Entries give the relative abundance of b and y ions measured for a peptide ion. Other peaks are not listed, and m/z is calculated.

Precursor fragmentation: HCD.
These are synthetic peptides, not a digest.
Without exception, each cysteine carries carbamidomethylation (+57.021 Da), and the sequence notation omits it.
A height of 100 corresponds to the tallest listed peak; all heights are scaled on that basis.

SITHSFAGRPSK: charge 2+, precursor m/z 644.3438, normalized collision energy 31
147.11 5 y1
201.12 18 b2
234.14 2 y2
302.17 5 b3
331.20 13 y3
439.23 17 b4
479.25 4 b9++
493.76 58 y9++
526.26 14 b5
544.29 73 y10++
571.29 8 b11++
600.83 5 y11++
615.36 22 y6
673.33 5 b6
744.37 3 b7
762.43 46 y7
849.46 100 y8
957.49 10 b9
986.52 24 y9
1087.56 18 y10

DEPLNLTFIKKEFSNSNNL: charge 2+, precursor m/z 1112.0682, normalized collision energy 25
245.08 4 b2
246.14 2 y2
342.13 7 b3
360.19 3 y3
447.22 3 y4
455.21 4 b4
561.26 3 y5
569.26 7 b5
648.29 6 y6
682.34 14 b6
783.39 8 b7
795.36 6 y7
827.94 1 y14++
884.97 9 y15++
888.96 4 b15++
930.46 6 b8
932.48 4 b16++
941.51 1 y16++
989.50 16 b17++
990.03 100 y17++
1043.54 9 b9
1046.52 29 b18++
1052.50 11 y9
1054.55 33 y18++
1180.60 10 y10
1293.68 6 y11
1299.73 3 b11
1428.77 3 b12
1440.75 4 y12
1541.80 4 y13
1575.84 2 b13

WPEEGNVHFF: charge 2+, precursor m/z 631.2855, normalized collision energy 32
166.09 100 y1
284.14 3 b2
313.15 12 y2
413.18 4 b3
450.21 21 y3
475.21 10 b8++
538.25 27 y9++
548.75 3 b9++
549.28 3 y4
720.35 16 y6
812.36 10 b7
849.39 15 y7
949.42 5 b8
978.43 12 y8
1075.48 32 y9

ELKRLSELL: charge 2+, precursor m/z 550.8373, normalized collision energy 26
132.10 28 y1
243.13 13 b2
245.19 35 y2
364.23 9 b6++
428.75 19 b7++
429.77 20 y7++
485.29 100 b8++
486.32 43 y8++
640.41 12 b5
727.45 31 b6
730.45 13 y6
856.49 55 b7
858.54 30 y7
969.57 31 b8

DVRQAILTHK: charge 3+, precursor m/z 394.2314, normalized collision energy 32
147.11 8 y1
186.11 1 b3++
215.10 4 b2
249.66 5 y4++
250.13 11 b4++
284.17 48 y2
285.65 8 b5++
306.20 2 y5++
341.72 1 y6++
371.20 21 b3
385.22 40 y3
483.80 9 y8++
498.30 63 y4
499.26 38 b4
533.33 1 y9++
570.30 100 b5
611.39 10 y5
682.42 2 y6
683.38 16 b6
796.47 1 b7
810.48 1 y7
897.52 1 b8

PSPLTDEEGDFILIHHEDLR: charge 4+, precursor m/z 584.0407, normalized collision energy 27
175.12 14 y1
185.09 17 b2
288.20 36 y2
395.23 16 b4
403.23 13 y3
403.70 9 y6++
469.92 10 y11+++
496.28 13 b5
516.78 43 y8++
573.32 42 y9++
611.30 21 b6
646.86 37 y10++
669.33 13 y5
704.37 38 y11++
717.02 21 y18+++
732.88 100 y12++
740.35 23 b7
797.40 37 y13++
806.39 19 y6
1041.44 14 b10

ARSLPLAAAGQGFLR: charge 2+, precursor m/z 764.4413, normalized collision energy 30
175.12 71 y1
228.15 30 b2
288.20 3 y2
315.18 15 b3
390.74 4 b8++
426.26 3 b9++
428.26 28 b4
492.29 9 y4
547.31 14 b12++
550.81 23 y11++
638.40 10 b6
677.37 15 y6
677.39 15 b14++
709.44 11 b7
748.41 17 y7
780.47 17 b8
819.45 28 y8
851.51 17 b9
890.48 28 y9
908.53 8 b10
1003.57 5 y10
1036.59 10 b11
1093.61 16 b12
1100.62 100 y11
1213.71 19 y12
1240.68 14 b13
1300.74 42 y13
1353.76 25 b14

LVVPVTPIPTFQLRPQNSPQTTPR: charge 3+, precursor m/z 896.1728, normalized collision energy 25
175.12 2 y1
213.16 75 b2
312.23 19 b3
409.28 3 b4
609.40 7 b6
934.49 36 y16++
1039.56 98 y18++
1090.08 36 y19++
1125.56 2 y10
1139.62 9 y20++
1188.15 100 y21++
1237.68 4 y22++

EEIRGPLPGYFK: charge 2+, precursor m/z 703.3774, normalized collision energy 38
147.11 87 y1
259.09 18 b2
294.18 95 y2
341.68 3 b6++
372.18 2 b3
398.22 2 b7++
446.75 2 b8++
457.24 15 y3
475.26 6 b9++
514.27 12 y4
517.79 1 y9++
528.28 31 b4
556.79 2 b10++
574.33 11 y10++
585.30 12 b5
611.32 57 y5
630.32 1 b11++
638.86 1 y11++
682.35 6 b6
724.40 2 y6
795.44 89 b7
821.46 3 y7
878.48 7 y8
892.49 2 b8
949.51 100 b9
1034.58 4 y9
1112.57 44 b10
1147.66 3 y10
1259.64 7 b11

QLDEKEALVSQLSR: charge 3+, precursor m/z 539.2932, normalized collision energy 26
175.12 2 y1
242.15 3 b2
252.15 1 y4++
262.15 9 y2
295.67 8 y5++
345.20 5 y6++
375.24 19 y3
401.74 1 y7++
407.70 1 b7++
464.24 5 b8++
503.29 25 y4
513.78 1 b9++
565.83 3 y10++
590.33 100 y5
630.35 4 y11++
687.86 20 y12++
689.39 35 y6
743.36 1 b6
744.41 4 y13++
802.48 7 y7
814.39 5 b7
873.52 3 y8
927.48 9 b8
1002.56 1 y9
1026.55 1 b9

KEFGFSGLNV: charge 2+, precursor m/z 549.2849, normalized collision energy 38
118.09 48 y1
232.13 65 y2
258.14 36 b2
405.21 34 b3
433.72 1 b8++
462.23 40 b4
609.30 44 b5
696.34 17 b6
753.36 100 b7
866.44 39 b8
980.48 14 b9

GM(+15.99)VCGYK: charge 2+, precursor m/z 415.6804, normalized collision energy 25
147.11 21 y1
205.06 34 b2
304.13 4 b3
313.65 4 y5++
367.20 13 y3
387.17 12 y6++
527.23 37 y4
626.30 100 y5

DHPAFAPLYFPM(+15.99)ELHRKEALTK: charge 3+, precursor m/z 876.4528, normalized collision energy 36
147.11 8 y1
248.16 6 y2
253.09 100 b2
350.15 6 b3
361.24 2 y3
368.67 1 b7++
421.18 7 b4
432.28 4 y4
561.32 1 y5
568.25 5 b5
639.29 6 b6
734.90 3 y12++
808.43 2 y13++
845.52 2 y7
849.43 3 b8
889.97 3 y14++
982.58 2 y8
995.03 5 y16++
1095.66 1 y9
1468.79 1 y12